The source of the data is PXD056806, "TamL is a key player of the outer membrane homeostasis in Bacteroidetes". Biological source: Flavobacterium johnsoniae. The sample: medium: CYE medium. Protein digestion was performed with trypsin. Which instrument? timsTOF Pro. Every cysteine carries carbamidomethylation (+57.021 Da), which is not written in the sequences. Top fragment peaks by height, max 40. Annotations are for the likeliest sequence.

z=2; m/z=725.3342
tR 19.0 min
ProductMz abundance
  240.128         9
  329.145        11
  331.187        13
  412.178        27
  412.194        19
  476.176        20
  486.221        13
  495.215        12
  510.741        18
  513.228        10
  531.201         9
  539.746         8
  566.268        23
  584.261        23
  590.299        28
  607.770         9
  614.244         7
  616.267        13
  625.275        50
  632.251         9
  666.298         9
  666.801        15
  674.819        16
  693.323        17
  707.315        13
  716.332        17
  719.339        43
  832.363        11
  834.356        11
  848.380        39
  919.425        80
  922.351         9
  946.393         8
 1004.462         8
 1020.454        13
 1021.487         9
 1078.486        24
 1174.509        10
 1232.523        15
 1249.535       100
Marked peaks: {"int. VGDG": 329.145, "b5-H2O": 412.178, "y10^2": 510.741, "b6-H2O": 513.228, "b7-H2O": 584.261, "y6": 590.299, "y13-H2O^2": 616.267, "y13^2": 625.275, "y14-NH3^2": 666.298, "y14^2": 674.819, "prec-H2O^2": 716.332, "y7": 719.339, "y8": 848.380, "y9": 919.425, "y10": 1020.454, "y12-H2O": 1174.509, "y13-NH3": 1232.523, "y13": 1249.535}
Best match: TVGDGTAEEGAMSPK (99%)
Chemical formula: C58H96N16O25S
Calculated mass: 1448.6453 Da
Explained intensity: 65%
Cleavages seen: 7 of 14